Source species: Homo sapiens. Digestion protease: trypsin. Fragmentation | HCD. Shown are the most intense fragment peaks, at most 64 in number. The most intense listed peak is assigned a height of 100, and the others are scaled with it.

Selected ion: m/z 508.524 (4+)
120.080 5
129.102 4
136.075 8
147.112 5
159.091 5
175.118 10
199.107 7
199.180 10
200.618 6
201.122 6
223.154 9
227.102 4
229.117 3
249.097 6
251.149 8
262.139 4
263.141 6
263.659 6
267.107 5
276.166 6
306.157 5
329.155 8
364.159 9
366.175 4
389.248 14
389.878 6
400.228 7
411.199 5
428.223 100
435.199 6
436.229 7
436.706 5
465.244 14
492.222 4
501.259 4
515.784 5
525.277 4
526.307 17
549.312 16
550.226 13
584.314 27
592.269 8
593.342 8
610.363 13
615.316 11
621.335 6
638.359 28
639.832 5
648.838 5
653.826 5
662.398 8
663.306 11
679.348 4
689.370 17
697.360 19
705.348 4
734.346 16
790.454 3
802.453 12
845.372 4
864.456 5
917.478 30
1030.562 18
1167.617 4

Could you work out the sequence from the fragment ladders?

The precursor ion at m/z 508.524 carries charge 4+, so its neutral mass is 2030.067 Da.

y fragments, read from the C-terminus, starting with one water and one proton (19.018):
y1 175.118: +156.100 = R
y2 276.166: +101.048 = T
y3 389.248: +113.082 = L/I
y4 526.307: +137.059 = H
y5 689.370: +163.063 = Y
y6 802.453: +113.083 = L/I
y7 917.478: +115.025 = D
y8 1030.562: +113.084 = L/I
y9 1167.617: +137.055 = H
From the end of the y ladder to the whole peptide (MH+): 863.46 = a gap, not read here

b ions in order from the N-terminus, measured from a proton (1.007):
b? 329.155: +328.148 = a gap, not read here
b? 428.223: +99.068 = V
b? 525.277: +97.054 = P
b? 638.359: +113.082 = L/I
b? 864.456: +226.097 = a mass that would fit E + P

What the steps support is <gap 328.148>VPL<gap 226.097>HLDLYHLTR; they leave the rest open. Any L could be I.

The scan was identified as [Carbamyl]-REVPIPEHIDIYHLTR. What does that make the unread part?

- [Carbamyl]-RE: calculated 328.150, observed 328.148
- PE: calculated 226.095, observed 226.097
Total: 2030.070 Da calculated, 2030.067 Da from the precursor.

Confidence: 99%
Ion assignments: 175.118 [y1 +R] | 276.166 [y2 +T] | 389.248 [y3 +L] | 526.307 [y4 +H] | 263.659 [y4^2+] | 689.370 [y5 +Y] | 802.453 [y6 +I] | 917.478 [y7 +D] | 1030.562 [y8 +I] | 515.784 [y8^2+] | 1167.617 [y9 +H] | 584.314 [y9^2+] | 389.878 [y9^3+] | 648.838 [y10^2+ +E] | 697.360 [y11^2+ +P] | 465.244 [y11^3+] | 329.155 [b2 +[Carbamyl]-RE] | 428.223 [b3 +V] | 525.277 [b4 +P] | 263.141 [b4^2+] | 638.359 [b5 +I] | 864.456 [b7 +PE] | 501.259 [b8^2+ +H] | 615.316 [b10^2+ +ID] | 639.832 [y10-H2O^2+] | 411.199 [b3-NH3] | 621.335 [b5-NH3] | 400.228 [a3] | 610.363 [a5] | 199.107 [internal PE-CO] | 201.122 [internal EV-CO] | 223.154 [internal HI-CO] | 227.102 [internal PE] | 229.117 [internal EV] | 249.097 [internal EH-H2O] | 251.149 [internal HI] | 267.107 [internal EH] | 364.159 [internal PEH] | 366.175 [internal HID] | 592.269 [internal PEHID] | 136.075 [immonium Y]
Likely also present: AAHGVLLQALDEMR (3+, m/z 508.60): 306.157 [y2] | 435.199 [y3] | 436.229 [b5] | 549.312 [b6] | 550.226 [y4] | 662.398 [b7] | 663.306 [y5] | 734.346 [y6] | 790.454 [b8]